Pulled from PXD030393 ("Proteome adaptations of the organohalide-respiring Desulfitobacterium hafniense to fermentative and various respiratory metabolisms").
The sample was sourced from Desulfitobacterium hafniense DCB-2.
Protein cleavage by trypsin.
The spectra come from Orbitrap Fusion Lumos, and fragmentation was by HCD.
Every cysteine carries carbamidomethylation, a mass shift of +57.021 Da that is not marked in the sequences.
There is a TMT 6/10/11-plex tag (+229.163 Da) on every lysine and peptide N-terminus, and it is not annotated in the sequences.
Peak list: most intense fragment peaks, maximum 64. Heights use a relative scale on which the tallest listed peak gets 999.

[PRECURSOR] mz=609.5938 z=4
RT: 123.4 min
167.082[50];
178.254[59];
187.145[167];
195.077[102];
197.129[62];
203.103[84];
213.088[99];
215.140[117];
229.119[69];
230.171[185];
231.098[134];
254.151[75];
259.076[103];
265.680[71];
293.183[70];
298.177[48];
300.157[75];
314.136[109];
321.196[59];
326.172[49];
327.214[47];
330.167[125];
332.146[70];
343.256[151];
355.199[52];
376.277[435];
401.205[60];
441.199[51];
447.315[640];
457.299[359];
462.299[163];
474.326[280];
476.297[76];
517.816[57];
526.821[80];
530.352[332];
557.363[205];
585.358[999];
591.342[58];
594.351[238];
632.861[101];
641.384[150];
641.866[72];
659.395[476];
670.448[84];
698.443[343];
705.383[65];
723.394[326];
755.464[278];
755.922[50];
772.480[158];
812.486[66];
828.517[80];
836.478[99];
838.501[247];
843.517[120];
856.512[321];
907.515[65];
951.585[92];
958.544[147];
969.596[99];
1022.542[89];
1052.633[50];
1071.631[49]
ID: LNQIGTLTETLDAIEM[+15.9949]AK
How sure: 99%
Calculated monoisotopic mass: 2434.3395 Da; Precursor error: +2.7 ppm; Cleavages seen: 14 of 17; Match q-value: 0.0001; Taxon: Desulfitobacterium hafniense; Observed mass: 2434.346 Da; Order not fixed by the main ion series: T8-L11
Peak assignments: [(376.277, "y1+"), (447.315, "y2+"), (594.351, "y3+"), (723.394, "y4+"), (836.478, "y5+"), (907.515, "y6+"), (1022.542, "y7+"), (343.256, "b1+"), (457.299, "b2+"), (585.358, "b3+"), (698.443, "b4+"), (755.464, "b5+"), (856.512, "b6+"), (969.596, "b7+"), (530.352, "y3-CH4SO+"), (659.395, "y4-CH4SO+"), (705.383, "y4-H2O+"), (772.480, "y5-CH4SO+"), (843.517, "y6-CH4SO+"), (958.544, "y7-CH4SO+"), (1071.631, "y8-CH4SO+"), (838.501, "b6-H2O+"), (951.585, "b7-H2O+"), (1052.633, "b8-H2O+"), (557.363, "a3+"), (670.448, "a4+"), (828.517, "a6+"), (187.145, "internal TL-CO"), (197.129, "internal TL-H2O"), (203.103, "internal TE-CO"), (213.088, "internal TE-H2O"), (215.140, "internal TL"), (229.119, "internal LD"), (231.098, "internal TE"), (300.157, "internal LDA"), (314.136, "internal TET-H2O"), (330.167, "internal TLD"), (332.146, "internal TET"), (401.205, "internal TLDA"), (230.171, "tag ion")]